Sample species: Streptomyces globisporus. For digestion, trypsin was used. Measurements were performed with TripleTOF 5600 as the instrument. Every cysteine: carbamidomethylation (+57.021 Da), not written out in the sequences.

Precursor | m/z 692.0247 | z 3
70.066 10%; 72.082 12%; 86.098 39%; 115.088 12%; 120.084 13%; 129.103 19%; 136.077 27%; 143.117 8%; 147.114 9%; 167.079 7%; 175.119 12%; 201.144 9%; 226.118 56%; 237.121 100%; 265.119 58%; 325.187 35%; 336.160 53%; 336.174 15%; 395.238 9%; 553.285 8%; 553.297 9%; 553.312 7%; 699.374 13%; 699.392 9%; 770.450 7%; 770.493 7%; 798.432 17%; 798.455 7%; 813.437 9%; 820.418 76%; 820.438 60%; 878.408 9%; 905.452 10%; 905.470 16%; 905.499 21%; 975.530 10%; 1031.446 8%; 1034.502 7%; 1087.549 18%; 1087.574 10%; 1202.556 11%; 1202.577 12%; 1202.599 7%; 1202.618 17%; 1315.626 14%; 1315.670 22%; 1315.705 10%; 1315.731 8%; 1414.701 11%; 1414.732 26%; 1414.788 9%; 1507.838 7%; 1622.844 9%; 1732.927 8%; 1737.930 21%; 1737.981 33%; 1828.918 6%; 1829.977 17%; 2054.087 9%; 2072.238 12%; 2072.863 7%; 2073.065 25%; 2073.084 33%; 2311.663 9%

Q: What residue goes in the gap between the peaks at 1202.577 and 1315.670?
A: Observed 113.093, residue mass 113.084, matched to leucine or isoleucine (L/I).

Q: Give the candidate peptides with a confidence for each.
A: TYAVPQVIDSMGIFYNKK
Estimated confidence: 99%

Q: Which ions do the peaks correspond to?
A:
147.114 y1
699.374 y5
1087.549 y9
1202.577 y10
1315.670 y11
1414.732 y12
820.438 y14++
905.470 y16++
265.119 b2
336.160 b3
129.103 y1-H2O
1622.844 y14-NH3
237.121 a2
226.118 int(PQ)
325.187 int(VPQ)
553.297 int(PQVID)
70.066 imm. P
72.082 imm. V
86.098 imm. L/I
136.077 imm. Y

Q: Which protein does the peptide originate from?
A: Extracellular solute-binding protein (D3105_20655, A0A423UWS5), residues 144 to 161; number of other genes with the same peptide: 1.

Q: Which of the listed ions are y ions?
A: y1, y5, y9, y10, y11, y12, y14 and y16.

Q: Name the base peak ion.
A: Assignment for m/z 237.121: a2, i.e. the first 2 residues (TY), charge 1+, minus CO.